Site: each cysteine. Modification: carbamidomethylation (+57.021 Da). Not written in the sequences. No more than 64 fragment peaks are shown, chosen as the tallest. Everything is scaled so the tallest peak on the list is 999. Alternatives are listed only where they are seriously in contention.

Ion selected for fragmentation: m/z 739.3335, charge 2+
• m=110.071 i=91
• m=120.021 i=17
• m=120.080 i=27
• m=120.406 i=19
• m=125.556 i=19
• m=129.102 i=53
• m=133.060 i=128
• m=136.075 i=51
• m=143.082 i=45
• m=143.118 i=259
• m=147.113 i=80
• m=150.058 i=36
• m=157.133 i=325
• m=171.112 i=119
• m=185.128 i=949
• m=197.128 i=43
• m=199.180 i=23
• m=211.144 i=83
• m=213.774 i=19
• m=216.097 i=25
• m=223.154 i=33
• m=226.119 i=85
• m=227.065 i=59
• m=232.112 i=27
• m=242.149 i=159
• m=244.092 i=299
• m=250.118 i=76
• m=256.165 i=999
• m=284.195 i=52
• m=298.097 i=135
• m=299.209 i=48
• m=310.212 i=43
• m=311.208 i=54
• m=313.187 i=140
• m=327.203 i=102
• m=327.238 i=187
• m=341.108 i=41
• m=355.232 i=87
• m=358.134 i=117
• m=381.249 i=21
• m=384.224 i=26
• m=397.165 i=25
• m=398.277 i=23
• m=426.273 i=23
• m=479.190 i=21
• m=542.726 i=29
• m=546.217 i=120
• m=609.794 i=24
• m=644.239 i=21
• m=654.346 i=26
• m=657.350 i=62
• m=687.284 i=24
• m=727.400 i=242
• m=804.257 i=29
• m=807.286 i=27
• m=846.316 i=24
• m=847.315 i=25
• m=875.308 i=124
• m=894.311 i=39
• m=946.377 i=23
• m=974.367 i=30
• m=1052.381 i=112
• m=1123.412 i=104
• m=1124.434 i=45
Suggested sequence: LAAVAGTSTCHCVM (almost certain, 99%)
Mods: only the fixed ones; Mass error: +0.1 ppm; Backbone bonds with an ion: 8 of 13; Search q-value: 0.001; Protein: Phosphotransferase (DASC09_027840, A0AAV5QLZ2); Location: 325-338
Labelled peaks: 256.165 b3 | 185.128 b2 | 157.133 a2 | 143.118 internal-AV-CO | 327.238 a4 | 242.149 internal-AAV | 313.187 internal-AAVA | 298.097 internal-CH | 546.217 y4 | 171.112 internal-AV | 1052.381 y9 | 1123.412 y10 | 110.071 H immonium | 355.232 b4 | 143.082 internal-AA | 894.311 y7 | 150.058 y1 | 807.286 y6 | 397.165 internal-HCV | 398.277 a5 | 426.273 b5

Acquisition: The biological source of the sample is Saccharomycopsis capsularis. Sample conditions: strain: CBS5638; material: cells; treatment: sporulation; time: 24 days; medium: YM agar. Enzymatic digestion was performed using trypsin. Mass spectrometer used: Q Exactive. Peaks come from MaxQuant's processed lists, in which most multiply charged fragments are given as 1+.